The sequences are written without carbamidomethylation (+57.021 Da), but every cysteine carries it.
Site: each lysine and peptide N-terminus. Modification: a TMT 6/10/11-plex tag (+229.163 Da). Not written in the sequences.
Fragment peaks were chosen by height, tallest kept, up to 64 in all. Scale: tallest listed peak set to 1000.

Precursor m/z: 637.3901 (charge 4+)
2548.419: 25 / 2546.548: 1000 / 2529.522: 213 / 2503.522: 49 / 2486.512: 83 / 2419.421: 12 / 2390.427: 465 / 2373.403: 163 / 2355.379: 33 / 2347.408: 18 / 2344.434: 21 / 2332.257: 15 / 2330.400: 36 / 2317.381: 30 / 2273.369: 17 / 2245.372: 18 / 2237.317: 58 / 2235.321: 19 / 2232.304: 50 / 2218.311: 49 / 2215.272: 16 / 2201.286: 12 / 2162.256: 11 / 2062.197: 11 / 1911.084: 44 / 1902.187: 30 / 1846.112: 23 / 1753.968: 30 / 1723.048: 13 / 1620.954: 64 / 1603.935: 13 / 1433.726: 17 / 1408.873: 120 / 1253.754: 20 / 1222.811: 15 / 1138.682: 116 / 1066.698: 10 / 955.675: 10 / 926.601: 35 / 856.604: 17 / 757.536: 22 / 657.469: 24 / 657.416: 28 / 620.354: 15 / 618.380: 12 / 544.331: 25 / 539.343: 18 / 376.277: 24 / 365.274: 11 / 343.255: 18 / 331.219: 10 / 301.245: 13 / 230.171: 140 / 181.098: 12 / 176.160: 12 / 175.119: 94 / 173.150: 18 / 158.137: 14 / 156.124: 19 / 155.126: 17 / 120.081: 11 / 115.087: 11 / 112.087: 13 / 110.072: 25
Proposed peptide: VNTLIRPDGEKKAYVR
Certainty: 0.99
Modifications: only the fixed ones
Elemental formula: C106[13C]12H199N28[15N]3O30
Mass error: +0.0 ppm
Bonds covered: 8 of 15
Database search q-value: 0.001
Protein's organism: Homo sapiens
Neutral mass: 2545.531 Da
Residues the ladder does not order: N2-T3, I5-R6, P7-D8, G9-E10, K11-Y14
Fragment assignments:
precursor+: 2546.548
cleaved tag: 230.171
y8+: 1408.873
b8+: 1138.682
y1+: 175.119
y10+: 1620.954
y15+: 2218.311
b6+: 926.601
b4+: 657.416
b3+: 544.331
a14+: 2245.372
b14+: 2273.369
y6+: 1222.811
y10-NH3+: 1603.935
R-NH3 immonium: 112.087
a1+: 301.245
y15-NH3+: 2201.286

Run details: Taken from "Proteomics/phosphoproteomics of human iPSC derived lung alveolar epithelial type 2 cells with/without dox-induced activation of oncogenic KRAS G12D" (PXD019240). Organism: Homo sapiens. Conditions of this sample: strain: iPSC line with NKX2-1 GFP and SFTPC tdTomato reporters; material: iPSC-derived alveolar epithelial type 2 cells; genotype: doxycycline-inducible KRAS G12D in AAVS1; extract: whole proteome; tmt mix: doxycycline vs vehicle. Proteolysis: trypsin. Acquisition instrument: Q Exactive HF-X. These are deconvoluted peaks, so an ion of higher charge, the precursor included, can appear at its 1+ m/z.